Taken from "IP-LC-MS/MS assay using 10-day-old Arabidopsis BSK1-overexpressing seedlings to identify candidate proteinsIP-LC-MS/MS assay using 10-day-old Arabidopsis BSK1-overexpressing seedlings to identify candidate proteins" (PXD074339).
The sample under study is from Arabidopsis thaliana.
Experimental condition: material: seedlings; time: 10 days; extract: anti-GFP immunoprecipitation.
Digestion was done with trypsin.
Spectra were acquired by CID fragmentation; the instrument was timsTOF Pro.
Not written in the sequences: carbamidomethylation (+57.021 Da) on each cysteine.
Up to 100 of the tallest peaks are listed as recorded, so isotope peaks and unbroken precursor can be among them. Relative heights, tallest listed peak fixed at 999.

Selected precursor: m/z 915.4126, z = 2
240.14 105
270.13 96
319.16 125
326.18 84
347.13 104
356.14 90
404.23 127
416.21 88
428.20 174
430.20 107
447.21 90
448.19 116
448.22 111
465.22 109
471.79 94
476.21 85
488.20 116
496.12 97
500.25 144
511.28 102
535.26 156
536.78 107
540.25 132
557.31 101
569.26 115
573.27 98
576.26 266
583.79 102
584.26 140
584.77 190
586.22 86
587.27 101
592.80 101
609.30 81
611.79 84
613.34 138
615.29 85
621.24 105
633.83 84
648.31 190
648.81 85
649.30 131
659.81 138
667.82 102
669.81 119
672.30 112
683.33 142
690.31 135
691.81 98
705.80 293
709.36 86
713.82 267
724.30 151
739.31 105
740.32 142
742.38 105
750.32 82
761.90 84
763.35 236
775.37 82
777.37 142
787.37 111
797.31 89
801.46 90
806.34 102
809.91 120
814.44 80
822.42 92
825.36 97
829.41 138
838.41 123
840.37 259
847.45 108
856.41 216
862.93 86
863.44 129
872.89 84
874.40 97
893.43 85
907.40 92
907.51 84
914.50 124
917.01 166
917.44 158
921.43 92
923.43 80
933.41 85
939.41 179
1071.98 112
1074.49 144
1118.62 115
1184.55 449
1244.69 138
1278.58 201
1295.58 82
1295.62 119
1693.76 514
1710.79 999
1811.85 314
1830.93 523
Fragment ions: [(1710.79, "b16"), (1693.76, "b16-NH3"), (576.26, "b6"), (840.37, "b8"), (1278.58, "b12-NH3"), (535.26, "y5"), (777.37, "y7"), (448.19, "b5"), (921.43, "b9-H2O"), (1295.58, "b12")]
Candidate: MGGTTQYTVNNQMVNAT (prob. 0.90)
Theoretical neutral mass: 1828.8084 Da; Precursor mass error: +1.2 ppm; Share of listed intensity explained: 20%; Termini: one end was not made by the enzyme; Stretches of unproven order: M1-T5, Y7-T8, V9-N10, N11-Q12, M13-A16